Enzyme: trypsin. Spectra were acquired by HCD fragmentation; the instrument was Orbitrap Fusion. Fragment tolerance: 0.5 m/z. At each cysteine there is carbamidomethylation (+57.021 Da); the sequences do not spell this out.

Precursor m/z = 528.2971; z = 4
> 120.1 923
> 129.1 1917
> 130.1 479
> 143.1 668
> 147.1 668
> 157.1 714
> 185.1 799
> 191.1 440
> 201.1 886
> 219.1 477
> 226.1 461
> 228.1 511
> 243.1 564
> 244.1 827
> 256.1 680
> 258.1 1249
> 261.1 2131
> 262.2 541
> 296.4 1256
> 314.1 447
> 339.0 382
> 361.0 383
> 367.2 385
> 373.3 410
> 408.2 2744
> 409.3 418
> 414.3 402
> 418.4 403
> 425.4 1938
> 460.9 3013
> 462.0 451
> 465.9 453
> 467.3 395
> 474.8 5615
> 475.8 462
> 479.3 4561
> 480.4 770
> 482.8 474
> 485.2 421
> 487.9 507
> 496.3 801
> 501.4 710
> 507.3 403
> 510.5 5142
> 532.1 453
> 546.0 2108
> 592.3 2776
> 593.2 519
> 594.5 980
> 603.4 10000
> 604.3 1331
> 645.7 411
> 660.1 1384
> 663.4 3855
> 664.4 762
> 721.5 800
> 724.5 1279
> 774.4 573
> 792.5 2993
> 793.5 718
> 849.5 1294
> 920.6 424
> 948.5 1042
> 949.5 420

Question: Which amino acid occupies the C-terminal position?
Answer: Lysine (K).

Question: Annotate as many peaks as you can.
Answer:
| m/z | ion |
|---|---|
| 147.1 | y1 |
| 261.1 | y2 |
| 408.2 | y3 |
| 479.3 | y4 |
| 592.3 | y5 |
| 663.4 | y6 |
| 507.3 | b4 |
| 721.5 | b6 |
| 849.5 | b8 |
| 425.4 | b8++ |
| 948.5 | b9 |
| 474.8 | b9++ |
| 510.5 | b10++ |
| 546.0 | b11++ |
| 603.4 | b12++ |
| 724.5 | b14++ |
| 129.1 | y1-H2O |
| 243.1 | y2-H2O |
| 244.1 | y2-NH3 |
| 594.5 | b12-H2O++ |
| 660.1 | b13++ or y13++ |
| 792.5 | b7 or y7 |
| 120.1 | Imm-F |
| 409.3 | y3 isotope |
| 480.4 | y4 isotope |
| 593.2 | y5 isotope |
| 664.4 | y6 isotope |
| 949.5 | b9 isotope |

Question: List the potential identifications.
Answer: KLHQTIAGVAADIEALAFNK, 99%

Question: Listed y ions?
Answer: y1, y2, y3, y4, y5 and y6.